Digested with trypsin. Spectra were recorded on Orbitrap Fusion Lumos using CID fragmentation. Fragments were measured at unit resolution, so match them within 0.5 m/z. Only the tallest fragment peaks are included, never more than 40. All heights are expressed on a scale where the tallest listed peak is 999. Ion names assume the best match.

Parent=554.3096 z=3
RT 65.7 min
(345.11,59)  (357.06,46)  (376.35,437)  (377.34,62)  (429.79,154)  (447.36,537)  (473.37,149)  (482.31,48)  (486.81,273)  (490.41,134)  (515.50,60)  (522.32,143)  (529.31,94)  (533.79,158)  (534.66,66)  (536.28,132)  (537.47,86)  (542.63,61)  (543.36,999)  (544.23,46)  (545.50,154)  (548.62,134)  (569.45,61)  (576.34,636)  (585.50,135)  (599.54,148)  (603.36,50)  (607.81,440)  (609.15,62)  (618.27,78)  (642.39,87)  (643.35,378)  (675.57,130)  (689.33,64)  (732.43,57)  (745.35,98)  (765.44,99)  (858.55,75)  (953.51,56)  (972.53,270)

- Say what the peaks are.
  b8 2+ 543.36
y3 576.34
y2 447.36
b9 2+ 607.81
y1 376.35
b10 2+ 643.35
b7 2+ 486.81
b7 972.53
b6 2+ 429.79
a3 473.37
prec-H2O 3+ 548.62
b5 745.35
b6 858.55
y4 689.33
y1 isotope 377.34

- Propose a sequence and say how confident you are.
  1. [+229.1629]-AAEDELNIEAK[+229.1629] (0.99)

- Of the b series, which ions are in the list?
  b5, b6, b7, b8, b9 and b10.

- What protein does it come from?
  Mitochondrial inner membrane m-AAA protease component paraplegin (SPG7, Q9UQ90), residues 228 to 238.